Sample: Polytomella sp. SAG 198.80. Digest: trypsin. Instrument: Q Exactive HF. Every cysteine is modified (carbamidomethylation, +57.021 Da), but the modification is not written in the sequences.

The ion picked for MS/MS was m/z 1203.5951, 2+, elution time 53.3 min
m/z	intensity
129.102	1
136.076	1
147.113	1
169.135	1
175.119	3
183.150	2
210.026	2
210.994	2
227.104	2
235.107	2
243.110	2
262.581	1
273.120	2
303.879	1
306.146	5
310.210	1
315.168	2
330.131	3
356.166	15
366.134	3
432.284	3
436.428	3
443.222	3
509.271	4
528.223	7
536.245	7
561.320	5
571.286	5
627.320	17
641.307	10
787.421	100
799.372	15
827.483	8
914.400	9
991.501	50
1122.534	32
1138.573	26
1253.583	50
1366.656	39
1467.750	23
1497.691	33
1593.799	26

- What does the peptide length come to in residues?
  It has 23 residues.

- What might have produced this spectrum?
  GASGQGLQNLNLMMGFPEETALK (very strong, 99%)

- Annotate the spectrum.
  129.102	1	y1-H2O+
136.076	1	?
147.113	1	y1+
169.135	1	?
175.119	3	?
183.150	2	?
210.026	2	?
210.994	2	?
227.104	2	PE internal
235.107	2	?
243.110	2	QN internal
262.581	1	?
273.120	2	b4+
303.879	1	?
306.146	5	?
310.210	1	?
315.168	2	?
330.131	3	?
356.166	15	?
366.134	3	?
432.284	3	y4+
436.428	3	?
443.222	3	?
509.271	4	?
528.223	7	?
536.245	7	?
561.320	5	y5+
571.286	5	b7+
627.320	17	?
641.307	10	?
787.421	100	y7+
799.372	15	?
827.483	8	?
914.400	9	?
991.501	50	y9+
1122.534	32	y10+
1138.573	26	?
1253.583	50	y11+
1366.656	39	y12+
1467.750	23	?
1497.691	33	?
1593.799	26	y14+

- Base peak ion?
  The ion observed at m/z 787.421 is y7+. It represents the last 7 residues (PEETALK), charge 1+.

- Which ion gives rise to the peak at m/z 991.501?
  m/z 991.501: y9+, the last 9 residues (GFPEETALK), charge 1+.

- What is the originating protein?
  Probable N-acetyl-gamma-glutamyl-phosphate reductase, chloroplastic (PPAR00522_LOCUS6612, A0A7S0URU5, Polytomella parva), residues 349 to 371.